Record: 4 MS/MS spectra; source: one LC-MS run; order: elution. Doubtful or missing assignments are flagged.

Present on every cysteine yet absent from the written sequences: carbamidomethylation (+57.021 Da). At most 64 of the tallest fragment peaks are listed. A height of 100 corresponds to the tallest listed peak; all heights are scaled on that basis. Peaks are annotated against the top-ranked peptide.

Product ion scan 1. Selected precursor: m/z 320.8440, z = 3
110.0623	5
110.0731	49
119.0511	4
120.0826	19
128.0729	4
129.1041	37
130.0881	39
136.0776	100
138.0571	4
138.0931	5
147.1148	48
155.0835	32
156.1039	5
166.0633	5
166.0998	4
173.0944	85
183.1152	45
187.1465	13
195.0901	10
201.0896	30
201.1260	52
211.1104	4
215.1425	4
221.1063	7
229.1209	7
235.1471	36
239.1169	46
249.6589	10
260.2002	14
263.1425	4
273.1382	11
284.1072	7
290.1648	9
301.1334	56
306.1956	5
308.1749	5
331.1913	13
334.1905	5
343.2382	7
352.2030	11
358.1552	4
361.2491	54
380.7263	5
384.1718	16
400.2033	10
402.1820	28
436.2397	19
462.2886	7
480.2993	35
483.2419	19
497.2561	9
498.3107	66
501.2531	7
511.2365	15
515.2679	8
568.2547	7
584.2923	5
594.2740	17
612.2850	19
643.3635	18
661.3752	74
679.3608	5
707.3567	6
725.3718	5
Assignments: immonium Y at 136.0776; a2 at 173.0944; y5 at 661.3752; y4 at 498.3107; int(YH) at 301.1334; y3 at 361.2491; int(EV-CO) at 201.1260; immonium H at 110.0731; y1 at 147.1148; int(HT) at 239.1169; y1-NH3 at 130.0881; y1-H2O at 129.1041; int(VY-CO) at 235.1471; y4-H2O at 480.2993; b2 at 201.0896; int(YHT) at 402.1820; y7-H2O^2 at 436.2397; y5-H2O at 643.3635; int(YHT-H2O) at 384.1718; y2 at 260.2002; y5^2 at 331.1913; int(TL-CO) at 187.1465; int(HTL) at 352.2030; int(YH-CO) at 273.1382; int(VYH) at 400.2033; y4^2 at 249.6589; int(YHTL) at 515.2679; y3-H2O at 343.2382; int(VYHT) at 501.2531; int(EV) at 229.1209; int(HT-H2O) at 221.1063; y6^2 at 380.7263; int(HTL-H2O) at 334.1905; int(TL) at 215.1425; int(EV-H2O) at 211.1104; int(VY) at 263.1425
Peptide call: AEVYHTLK, probability 99%
Precursor neutral mass: 959.510 Da

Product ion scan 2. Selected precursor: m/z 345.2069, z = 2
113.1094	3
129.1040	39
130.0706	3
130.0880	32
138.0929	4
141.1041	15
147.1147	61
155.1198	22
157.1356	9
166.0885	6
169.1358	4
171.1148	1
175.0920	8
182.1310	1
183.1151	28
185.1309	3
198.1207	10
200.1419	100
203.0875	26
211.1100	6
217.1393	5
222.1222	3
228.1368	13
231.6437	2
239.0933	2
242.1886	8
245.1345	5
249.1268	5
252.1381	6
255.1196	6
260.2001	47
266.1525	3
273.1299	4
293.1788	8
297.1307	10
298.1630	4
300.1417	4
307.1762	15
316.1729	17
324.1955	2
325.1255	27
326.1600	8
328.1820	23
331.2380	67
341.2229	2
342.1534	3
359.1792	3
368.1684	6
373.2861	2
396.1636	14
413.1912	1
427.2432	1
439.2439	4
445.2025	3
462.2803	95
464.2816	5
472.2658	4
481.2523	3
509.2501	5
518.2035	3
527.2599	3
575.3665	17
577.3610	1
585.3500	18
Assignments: a2 at 200.1419; y4 at 462.2803; y3 at 331.2380; y1 at 147.1147; y2 at 260.2001; y1-H2O at 129.1040; y1-NH3 at 130.0880; int(MA) at 203.0875; y5 at 575.3665; int(LMA) at 316.1729; b2 at 228.1368; int(AL-CO) at 157.1356; int(MA-CO) at 175.0920; y2-H2O at 242.1886; b2-NH3 at 211.1100; int(LM) at 245.1345; int(LM-CO) at 217.1393; int(AL) at 185.1309; b3 at 359.1792; b3-NH3 at 342.1534; y4^2 at 231.6437; b4-NH3 at 413.1912
Peptide call: NLMALK, probability 50%; NLMAIK, probability 50%
These differ only by I and L, which have the same mass.
Precursor neutral mass: 688.399 Da

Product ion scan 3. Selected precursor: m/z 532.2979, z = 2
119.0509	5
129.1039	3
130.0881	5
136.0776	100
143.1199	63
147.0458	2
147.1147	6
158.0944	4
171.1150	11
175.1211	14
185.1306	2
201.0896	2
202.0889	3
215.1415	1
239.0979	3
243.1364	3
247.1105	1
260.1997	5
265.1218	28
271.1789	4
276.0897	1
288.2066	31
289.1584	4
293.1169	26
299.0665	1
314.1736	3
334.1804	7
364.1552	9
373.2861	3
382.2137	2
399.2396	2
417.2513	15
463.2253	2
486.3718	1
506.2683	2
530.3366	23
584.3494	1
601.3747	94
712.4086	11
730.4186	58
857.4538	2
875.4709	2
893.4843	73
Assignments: immonium Y at 136.0776; y5 at 601.3747; y7 at 893.4843; a2 at 143.1199; y6 at 730.4186; y2 at 288.2066; int(YE-CO) at 265.1218; int(YE) at 293.1169; y4 at 530.3366; y3 at 417.2513; y1 at 175.1211; y6-H2O at 712.4086; b2 at 171.1150; int(YEA) at 364.1552; b3 at 334.1804; y2-NH3 at 271.1789; y1-NH3 at 158.0944; int(EAL) at 314.1736; int(LE) at 243.1364; y7-H2O at 875.4709; b4 at 463.2253; int(EA) at 201.0896; y3-H2O at 399.2396; int(AL) at 185.1306; y5-NH3 at 584.3494; int(LE-CO) at 215.1415
Peptide call: GIYEALELR, probability 99%
Precursor neutral mass: 1062.581 Da

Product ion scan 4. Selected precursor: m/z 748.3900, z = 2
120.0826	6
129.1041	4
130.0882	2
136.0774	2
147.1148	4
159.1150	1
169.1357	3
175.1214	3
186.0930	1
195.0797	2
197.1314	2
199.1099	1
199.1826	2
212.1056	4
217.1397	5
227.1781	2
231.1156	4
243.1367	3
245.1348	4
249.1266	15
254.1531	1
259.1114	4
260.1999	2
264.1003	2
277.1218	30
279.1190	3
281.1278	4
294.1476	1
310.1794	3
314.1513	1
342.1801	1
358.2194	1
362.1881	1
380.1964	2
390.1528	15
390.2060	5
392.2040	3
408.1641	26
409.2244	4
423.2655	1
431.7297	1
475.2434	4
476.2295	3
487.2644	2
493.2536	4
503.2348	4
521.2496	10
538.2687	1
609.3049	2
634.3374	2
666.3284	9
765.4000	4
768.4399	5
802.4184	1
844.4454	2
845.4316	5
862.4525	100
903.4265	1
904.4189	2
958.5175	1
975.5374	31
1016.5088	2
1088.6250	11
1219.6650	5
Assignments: y8 at 862.4525; y9 at 975.5374; b2 at 277.1218; b3 at 408.1641; a2 at 249.1266; b3-H2O at 390.1528; y10 at 1088.6250; b4 at 521.2496; y6 at 666.3284; immonium F at 120.0826; int(MI-CO) at 217.1397; y11 at 1219.6650; y8-NH3 at 845.4316; b2-H2O at 259.1114; y7 at 765.4000; int(MI) at 245.1348; a4 at 493.2536; b4-H2O at 503.2348; y3 at 409.2244; y1 at 175.1214; int(PV-CO) at 169.1357; int(FM) at 279.1190; int(FMI) at 392.2040; y8-H2O at 844.4454; int(PV) at 197.1314; int(IL-CO) at 199.1826; int(IL) at 227.1781; b5 at 634.3374; y5 at 609.3049; int(MIL) at 358.2194; y8^2 at 431.7297; y4 at 538.2687; int(PVG) at 254.1531; b9 at 958.5175
Peptide call: EFMILPVGAESFR, probability 99%
Precursor neutral mass: 1494.765 Da

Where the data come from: The sample is from Homo sapiens. Fragmentation used: HCD.